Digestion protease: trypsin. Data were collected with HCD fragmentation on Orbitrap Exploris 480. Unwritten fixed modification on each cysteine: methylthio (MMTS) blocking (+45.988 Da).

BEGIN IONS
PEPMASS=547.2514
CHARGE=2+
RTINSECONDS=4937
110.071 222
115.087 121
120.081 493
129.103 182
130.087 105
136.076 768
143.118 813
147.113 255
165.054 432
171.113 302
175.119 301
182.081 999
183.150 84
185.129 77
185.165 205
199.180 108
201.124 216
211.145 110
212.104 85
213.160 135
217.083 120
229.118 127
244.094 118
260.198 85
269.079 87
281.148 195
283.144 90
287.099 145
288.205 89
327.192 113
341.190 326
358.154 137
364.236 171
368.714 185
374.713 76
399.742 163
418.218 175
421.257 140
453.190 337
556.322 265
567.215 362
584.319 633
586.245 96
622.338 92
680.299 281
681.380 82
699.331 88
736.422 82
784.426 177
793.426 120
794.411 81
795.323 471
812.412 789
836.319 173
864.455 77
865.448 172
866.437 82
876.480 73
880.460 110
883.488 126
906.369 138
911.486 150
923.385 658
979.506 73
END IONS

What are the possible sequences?
AVQDLCGWR
Confidence: 99%

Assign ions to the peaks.
175.119	y1
418.218	y3
567.215	y4
680.299	y5
795.323	y6
923.385	y7
171.113	b2
453.190	y7-H2O^2
143.118	a2